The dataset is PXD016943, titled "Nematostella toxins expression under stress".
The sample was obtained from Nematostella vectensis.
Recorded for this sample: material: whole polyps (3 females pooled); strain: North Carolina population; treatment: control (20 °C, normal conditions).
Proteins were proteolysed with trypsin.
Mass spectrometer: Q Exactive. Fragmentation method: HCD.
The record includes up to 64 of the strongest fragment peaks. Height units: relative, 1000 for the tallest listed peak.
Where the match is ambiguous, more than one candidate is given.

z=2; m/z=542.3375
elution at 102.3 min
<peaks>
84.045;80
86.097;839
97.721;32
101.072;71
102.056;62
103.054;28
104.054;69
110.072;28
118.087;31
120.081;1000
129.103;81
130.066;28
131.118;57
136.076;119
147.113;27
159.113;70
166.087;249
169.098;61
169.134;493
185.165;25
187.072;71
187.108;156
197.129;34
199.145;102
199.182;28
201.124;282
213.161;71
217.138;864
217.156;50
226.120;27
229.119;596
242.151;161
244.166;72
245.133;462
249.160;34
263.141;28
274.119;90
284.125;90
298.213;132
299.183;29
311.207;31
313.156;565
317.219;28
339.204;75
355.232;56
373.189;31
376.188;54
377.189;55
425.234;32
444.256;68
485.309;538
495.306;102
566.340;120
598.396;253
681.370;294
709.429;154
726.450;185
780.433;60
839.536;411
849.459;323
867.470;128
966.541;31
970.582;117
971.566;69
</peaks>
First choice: IMLQLPAGLK, firm
PTMs: none
Elemental formula: C50H90N12O12S
Error: +7.6 ppm
Cleavages seen: 7 of 9
Neutral mass: 1082.660 Da
Order not fixed by the main ion series: P6-A7, G8-L9
What each peak is:
a2	217.138
imm(L/I)	86.097
y5	485.309
b2	245.133
y8	839.536
y6	598.396
y7	726.450
AGL internal	242.151
y7-NH3	709.429
y9	970.582
y1-H2O	129.103
imm(Q-NH3)	84.045
QLP internal	339.204
imm(Q)	101.072
imm(M)	104.054
MLQ internal	373.189
y3	317.219
y1	147.113
PAG internal	226.120